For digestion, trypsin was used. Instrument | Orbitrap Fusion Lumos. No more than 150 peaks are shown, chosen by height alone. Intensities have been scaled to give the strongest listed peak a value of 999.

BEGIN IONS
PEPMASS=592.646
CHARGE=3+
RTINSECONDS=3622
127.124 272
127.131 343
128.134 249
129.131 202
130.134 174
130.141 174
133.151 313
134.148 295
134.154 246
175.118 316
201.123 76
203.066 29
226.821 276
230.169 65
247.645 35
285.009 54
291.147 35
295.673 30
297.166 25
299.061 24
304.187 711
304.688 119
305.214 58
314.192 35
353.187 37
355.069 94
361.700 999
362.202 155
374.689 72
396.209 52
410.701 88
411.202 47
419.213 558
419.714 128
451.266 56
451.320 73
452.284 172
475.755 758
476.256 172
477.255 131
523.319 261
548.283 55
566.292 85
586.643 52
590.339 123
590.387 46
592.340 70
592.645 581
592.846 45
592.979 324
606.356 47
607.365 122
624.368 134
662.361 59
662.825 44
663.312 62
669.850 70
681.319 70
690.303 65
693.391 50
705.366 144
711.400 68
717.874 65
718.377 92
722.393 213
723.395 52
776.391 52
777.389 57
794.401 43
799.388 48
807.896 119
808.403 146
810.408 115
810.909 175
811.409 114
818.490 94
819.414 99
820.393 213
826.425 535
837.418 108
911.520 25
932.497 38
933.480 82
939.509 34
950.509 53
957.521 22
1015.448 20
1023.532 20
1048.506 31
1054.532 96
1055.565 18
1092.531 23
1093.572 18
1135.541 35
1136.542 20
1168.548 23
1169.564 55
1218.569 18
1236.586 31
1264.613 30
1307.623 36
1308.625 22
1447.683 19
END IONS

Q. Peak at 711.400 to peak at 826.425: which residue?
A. Difference 115.025, in line with aspartate (D) (residue mass 115.027).

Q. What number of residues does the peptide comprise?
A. It has 12 residues.

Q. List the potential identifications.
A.
1. (+304.21)-FATSDLN(+0.98)DLYRR (99%)

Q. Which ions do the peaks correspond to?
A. 127.124 tag reporter, 127.131 tag reporter, 128.134 tag reporter, 129.131 tag reporter, 130.134 tag reporter, 130.141 tag reporter, 133.151 tag reporter, 134.148 tag reporter, 134.154 tag reporter, 175.118 y1+, 203.066 internal SD, 247.645 y3++, 295.673 y4-NH3++, 304.187 y4++, 304.688 y4++ isotope, 305.214 tag ion, 314.192 y2-NH3+, 353.187 y5-NH3++, 361.700 y5++, 362.202 y5++ isotope, 410.701 y6-NH3++, 411.202 y6-NH3++ isotope, 419.213 y6++, 419.714 y6++ isotope, 452.284 b1+, 475.755 y7++, 476.256 y7++ isotope, 523.319 b2+, 548.283 internal DLYR, 586.643 precursor-H2O+++, 590.339 y4-NH3+, 592.645 precursor+++, 592.979 precursor+++ isotope, 606.356 b3-H2O+, 607.365 y4+, 624.368 b3+, 662.825 y11++, 693.391 b4-H2O+, 705.366 y5-NH3+, 711.400 b4+, 722.393 y5+, 723.395 y5+ isotope, 819.414 y6-H2O+, 820.393 y6-NH3+, 826.425 b5+, 837.418 y6+, 911.520 a6+, 932.497 y7-H2O+, 933.480 y7-NH3+, 939.509 b6+, 950.509 y7+, 1048.506 y8-NH3+, 1054.532 b7+, 1135.541 y9-NH3+, 1136.542 y9-NH3+ isotope, 1169.564 b8+, 1236.586 y10-NH3+, 1307.623 y11-NH3+, 1308.625 y11-NH3+ isotope

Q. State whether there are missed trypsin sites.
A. Missed after R11; count 1.

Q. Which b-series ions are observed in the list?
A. b1, b2, b3, b4, b5, b6, b7 and b8.

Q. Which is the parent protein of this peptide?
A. DNA-directed RNA polymerase subunit beta' (rpoC, Q6MJ10), residues 260 to 271.